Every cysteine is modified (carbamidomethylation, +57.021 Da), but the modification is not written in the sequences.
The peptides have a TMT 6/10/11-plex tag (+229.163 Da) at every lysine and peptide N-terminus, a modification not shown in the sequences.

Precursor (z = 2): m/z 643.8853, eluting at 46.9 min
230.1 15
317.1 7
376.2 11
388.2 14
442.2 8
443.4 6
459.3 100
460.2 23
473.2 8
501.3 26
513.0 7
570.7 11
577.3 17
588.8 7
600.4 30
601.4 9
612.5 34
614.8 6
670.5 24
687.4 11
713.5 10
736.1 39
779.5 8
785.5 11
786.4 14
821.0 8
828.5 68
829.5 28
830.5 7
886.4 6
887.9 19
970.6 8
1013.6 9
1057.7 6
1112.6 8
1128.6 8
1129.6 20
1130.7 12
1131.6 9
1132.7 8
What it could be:
* SALVLDGGAVR (prob. 99%)
PTMs: only the fixed ones; Chemical formula: C53[13C]4H100N15[15N]O17; Calculated monoisotopic mass: 1285.7557 Da; Explained intensity: 58%; Source protein: Phospholipid-transporting ATPase (PECAL_5P22250, A0A8J2T0X8); Residues: 864-874; Precursor neutral mass: 1285.756 Da; Residues the ladder does not order: G7-A9
Labelled peaks: y(5)^2 at 230.1 | b(1) at 317.1 | b(2) at 388.2 | y(5)-NH3 at 442.2 | y(5) at 459.3 | y(5) 13C at 460.2 | a(3) at 473.2 | b(3) at 501.3 | b(4) at 600.4 | b(4) 13C at 601.4 | y(7) at 687.4 | b(5) at 713.5 | y(8) at 786.4 | b(6) at 828.5 | b(6) 13C at 829.5 | y(10) at 970.6 | b(9) at 1013.6 | b(10) at 1112.6

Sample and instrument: Sample from Pelagomonas calceolata. The study examines how the marine pelagophyte Pelagomonas calceolata acclimates to combined iron and light limitation. Cultures grown at high or low light and iron replete, deplete, or iron-resupplied were sampled at day and night for TMT-labelled proteomics, pooled into five TMT 10-plex sets with internal reference channels and fractionated by high-pH chromatography. Conditions of this sample: strain: CCMP1756; material: cells; medium: Aquil synthetic seawater; mixed conditions: iron replete, deplete and resupply at high and low light, day and night, plus pooled reference; fraction: 9. The digesting enzyme was trypsin. Fragmentation by CID; spectra measured on LTQ Orbitrap Velos. Expect fragment mass errors of up to 0.5 m/z.